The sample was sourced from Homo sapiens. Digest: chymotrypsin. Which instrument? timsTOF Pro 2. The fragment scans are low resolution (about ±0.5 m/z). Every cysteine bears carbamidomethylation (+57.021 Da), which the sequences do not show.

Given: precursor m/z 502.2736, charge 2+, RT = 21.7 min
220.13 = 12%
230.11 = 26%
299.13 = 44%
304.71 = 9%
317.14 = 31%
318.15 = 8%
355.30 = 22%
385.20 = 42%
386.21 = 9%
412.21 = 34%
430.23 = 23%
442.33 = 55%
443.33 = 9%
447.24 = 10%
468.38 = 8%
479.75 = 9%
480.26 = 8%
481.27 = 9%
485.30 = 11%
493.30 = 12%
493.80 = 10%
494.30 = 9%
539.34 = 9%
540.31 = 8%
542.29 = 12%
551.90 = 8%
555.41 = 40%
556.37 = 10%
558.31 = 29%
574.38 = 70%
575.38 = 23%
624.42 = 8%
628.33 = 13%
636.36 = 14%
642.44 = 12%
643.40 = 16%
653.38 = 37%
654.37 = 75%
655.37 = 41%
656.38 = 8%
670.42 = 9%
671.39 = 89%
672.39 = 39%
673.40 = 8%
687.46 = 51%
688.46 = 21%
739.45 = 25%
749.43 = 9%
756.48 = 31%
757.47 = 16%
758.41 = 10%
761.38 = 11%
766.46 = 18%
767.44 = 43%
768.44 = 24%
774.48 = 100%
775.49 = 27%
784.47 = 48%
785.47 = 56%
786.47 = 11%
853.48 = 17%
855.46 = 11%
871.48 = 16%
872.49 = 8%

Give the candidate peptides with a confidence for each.
TQISKEAGGL
Confidence: good, 95%

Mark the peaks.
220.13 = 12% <n/a>
230.11 = 26% <b2>
299.13 = 44% <y4-H2O>
304.71 = 9% <n/a>
317.14 = 31% <y4>
318.15 = 8% <n/a>
355.30 = 22% <n/a>
385.20 = 42% <n/a>
386.21 = 9% <n/a>
412.21 = 34% <b4-H2O>
430.23 = 23% <b4>
442.33 = 55% <n/a>
443.33 = 9% <n/a>
447.24 = 10% <n/a>
468.38 = 8% <n/a>
479.75 = 9% <n/a>
480.26 = 8% <n/a>
481.27 = 9% <n/a>
485.30 = 11% <n/a>
493.30 = 12% <precursor-H2O++>
493.80 = 10% <n/a>
494.30 = 9% <n/a>
539.34 = 9% <n/a>
540.31 = 8% <n/a>
542.29 = 12% <n/a>
551.90 = 8% <n/a>
555.41 = 40% <n/a>
556.37 = 10% <n/a>
558.31 = 29% <b5>
574.38 = 70% <y6>
575.38 = 23% <y6 isotope>
624.42 = 8% <n/a>
628.33 = 13% <n/a>
636.36 = 14% <n/a>
642.44 = 12% <n/a>
643.40 = 16% <n/a>
653.38 = 37% <n/a>
654.37 = 75% <n/a>
655.37 = 41% <n/a>
656.38 = 8% <n/a>
670.42 = 9% <n/a>
671.39 = 89% <n/a>
672.39 = 39% <n/a>
673.40 = 8% <n/a>
687.46 = 51% <b6>
688.46 = 21% <b6 isotope>
739.45 = 25% <n/a>
749.43 = 9% <n/a>
756.48 = 31% <n/a>
757.47 = 16% <n/a>
758.41 = 10% <n/a>
761.38 = 11% <n/a>
766.46 = 18% <n/a>
767.44 = 43% <n/a>
768.44 = 24% <n/a>
774.48 = 100% <y8>
775.49 = 27% <y8 isotope>
784.47 = 48% <n/a>
785.47 = 56% <n/a>
786.47 = 11% <n/a>
853.48 = 17% <n/a>
855.46 = 11% <b9-NH3>
871.48 = 16% <n/a>
872.49 = 8% <b9>